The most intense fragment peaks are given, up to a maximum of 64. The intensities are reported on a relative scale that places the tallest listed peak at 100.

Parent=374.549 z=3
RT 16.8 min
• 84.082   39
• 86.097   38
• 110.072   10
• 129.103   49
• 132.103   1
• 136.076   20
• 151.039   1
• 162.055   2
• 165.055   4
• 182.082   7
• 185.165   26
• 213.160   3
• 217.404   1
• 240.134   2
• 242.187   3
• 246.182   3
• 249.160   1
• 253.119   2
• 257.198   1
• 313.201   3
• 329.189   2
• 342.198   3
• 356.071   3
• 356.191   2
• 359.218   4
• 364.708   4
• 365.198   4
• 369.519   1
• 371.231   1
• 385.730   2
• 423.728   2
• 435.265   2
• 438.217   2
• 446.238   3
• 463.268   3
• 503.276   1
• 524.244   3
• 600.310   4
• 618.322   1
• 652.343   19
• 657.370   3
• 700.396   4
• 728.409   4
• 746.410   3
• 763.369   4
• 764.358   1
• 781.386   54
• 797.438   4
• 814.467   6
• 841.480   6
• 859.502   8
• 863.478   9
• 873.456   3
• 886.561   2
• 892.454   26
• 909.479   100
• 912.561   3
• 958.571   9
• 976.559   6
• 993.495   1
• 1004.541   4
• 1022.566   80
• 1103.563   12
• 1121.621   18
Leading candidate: VIKEKRDAY
Probability correct: 0.99
Mods: none | Chemical formula: C50H84N14O15 | Matched intensity: 66% | Bonds covered: 7 of 8 | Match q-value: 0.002 | Source protein: Glutathione reductase, mitochondrial (GSR, P00390) | Position in protein: 142-150 | Observed mass: 1120.625 Da
Assigned peaks: y7 (909.48); y8 (1022.57); y6 (781.39); imm(K-NH3) (84.08); imm(L/I) (86.10); a2 (185.17); y7-NH3 (892.45); imm(Y) (136.08); y5 (652.34); y1 (182.08); y6-H2O (763.37); b2 (213.16); y4 (524.24); int(IK) (242.19); y7-H2O 2+ (446.24); y2 (253.12); b7 2+ (435.27); y8-NH3 2+ (503.28); y6-NH3 (764.36); int(IKE) (371.23)

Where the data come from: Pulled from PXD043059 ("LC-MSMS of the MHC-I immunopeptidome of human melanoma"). The analysed material came from Homo sapiens. Recorded for this sample: extract: MHC class I immunoprecipitated peptides. A protease was not used on the sample before the peptides were measured. Recorded on orbitrap.